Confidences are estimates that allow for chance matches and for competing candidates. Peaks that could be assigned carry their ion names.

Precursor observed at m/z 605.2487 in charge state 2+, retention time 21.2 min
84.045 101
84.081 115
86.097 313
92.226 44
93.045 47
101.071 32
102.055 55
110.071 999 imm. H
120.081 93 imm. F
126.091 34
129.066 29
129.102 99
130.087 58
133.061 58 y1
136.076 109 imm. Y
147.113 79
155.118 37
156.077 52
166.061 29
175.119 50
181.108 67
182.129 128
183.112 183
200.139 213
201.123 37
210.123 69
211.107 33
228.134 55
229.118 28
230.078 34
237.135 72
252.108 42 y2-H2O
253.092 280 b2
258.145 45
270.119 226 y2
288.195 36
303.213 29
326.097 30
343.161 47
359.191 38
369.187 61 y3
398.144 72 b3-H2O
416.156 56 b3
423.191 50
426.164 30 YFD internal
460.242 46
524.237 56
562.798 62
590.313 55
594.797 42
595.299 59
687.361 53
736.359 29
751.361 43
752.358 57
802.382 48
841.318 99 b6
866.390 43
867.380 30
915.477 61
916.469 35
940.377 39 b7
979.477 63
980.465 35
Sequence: HDYYFDVHN 90%
Modifications: none | Theoretical neutral mass: 1208.4887 Da | Bond coverage: 5 of 8 | Species: Drosophila melanogaster | Neutral mass: 1208.483 Da

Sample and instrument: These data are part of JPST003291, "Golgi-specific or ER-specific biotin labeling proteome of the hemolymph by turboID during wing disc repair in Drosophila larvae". The sample is from Drosophila melanogaster. Digestion protease: trypsin. Fragmentation: HCD; instrument: Q Exactive.